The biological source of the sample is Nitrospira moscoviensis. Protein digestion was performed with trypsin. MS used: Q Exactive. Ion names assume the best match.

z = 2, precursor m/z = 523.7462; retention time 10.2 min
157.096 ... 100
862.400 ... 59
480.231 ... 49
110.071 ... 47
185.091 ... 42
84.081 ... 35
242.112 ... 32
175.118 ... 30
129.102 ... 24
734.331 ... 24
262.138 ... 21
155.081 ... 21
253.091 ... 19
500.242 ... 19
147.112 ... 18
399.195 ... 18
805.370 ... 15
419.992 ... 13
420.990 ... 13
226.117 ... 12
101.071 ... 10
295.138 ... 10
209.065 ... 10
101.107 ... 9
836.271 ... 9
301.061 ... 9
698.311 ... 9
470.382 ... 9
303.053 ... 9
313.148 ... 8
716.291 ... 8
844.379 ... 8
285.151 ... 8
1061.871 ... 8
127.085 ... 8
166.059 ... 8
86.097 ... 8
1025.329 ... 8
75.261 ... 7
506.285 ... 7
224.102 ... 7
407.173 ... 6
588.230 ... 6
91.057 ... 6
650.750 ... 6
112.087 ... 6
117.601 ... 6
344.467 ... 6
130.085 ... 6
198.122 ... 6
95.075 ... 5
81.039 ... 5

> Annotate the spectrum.
147.112 → y1 +K
262.138 → y2 +D
399.195 → y3 +H
500.242 → y4 +T
805.370 → y7 +ASF
862.400 → y8 +G
480.231 → y9++ +P
185.091 → b2 +SP
242.112 → b3 +G
313.148 → b4 +A
129.102 → y1-H2O
130.085 → y1-NH3
224.102 → b3-H2O
295.138 → b4-H2O
157.096 → a2
285.151 → a4
127.085 → internal PG-CO
155.081 → internal PG
226.117 → internal PGA
253.091 → internal HD
84.081 → Imm-K-NH3
101.107 → Imm-K
110.071 → Imm-H

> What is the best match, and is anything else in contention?
SPGASFTHDK, 99%

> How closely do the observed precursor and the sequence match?
Theoretical m/z = 523.7487, thus error = -4.8 ppm.

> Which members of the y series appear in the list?
y1, y2, y3, y4, y7, y8 and y9.

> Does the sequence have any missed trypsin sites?
No site was missed.